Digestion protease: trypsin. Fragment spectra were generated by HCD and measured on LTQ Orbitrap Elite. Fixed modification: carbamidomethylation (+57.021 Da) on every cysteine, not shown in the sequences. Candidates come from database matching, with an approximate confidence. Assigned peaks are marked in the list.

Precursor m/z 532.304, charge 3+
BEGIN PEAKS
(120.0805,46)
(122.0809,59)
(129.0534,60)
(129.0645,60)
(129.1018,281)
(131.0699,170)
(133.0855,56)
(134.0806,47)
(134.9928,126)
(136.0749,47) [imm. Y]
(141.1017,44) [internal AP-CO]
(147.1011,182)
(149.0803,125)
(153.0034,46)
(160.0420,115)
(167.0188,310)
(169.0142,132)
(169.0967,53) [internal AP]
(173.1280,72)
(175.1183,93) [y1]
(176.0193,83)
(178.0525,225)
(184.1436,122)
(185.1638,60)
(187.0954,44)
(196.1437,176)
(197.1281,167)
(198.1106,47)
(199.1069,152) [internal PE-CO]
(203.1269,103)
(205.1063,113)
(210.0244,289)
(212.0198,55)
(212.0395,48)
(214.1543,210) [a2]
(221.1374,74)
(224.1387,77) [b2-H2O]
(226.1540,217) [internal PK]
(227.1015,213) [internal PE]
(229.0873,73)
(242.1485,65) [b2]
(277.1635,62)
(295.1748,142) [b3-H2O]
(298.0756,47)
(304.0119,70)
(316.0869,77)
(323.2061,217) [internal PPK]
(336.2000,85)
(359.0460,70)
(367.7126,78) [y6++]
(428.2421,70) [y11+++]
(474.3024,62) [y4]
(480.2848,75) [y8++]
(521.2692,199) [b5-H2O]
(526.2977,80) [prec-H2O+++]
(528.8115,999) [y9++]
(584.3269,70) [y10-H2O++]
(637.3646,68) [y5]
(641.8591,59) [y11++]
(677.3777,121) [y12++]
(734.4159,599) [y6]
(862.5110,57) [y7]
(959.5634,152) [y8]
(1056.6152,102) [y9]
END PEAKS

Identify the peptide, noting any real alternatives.
QIAPEPPKPYSLVR (almost certain)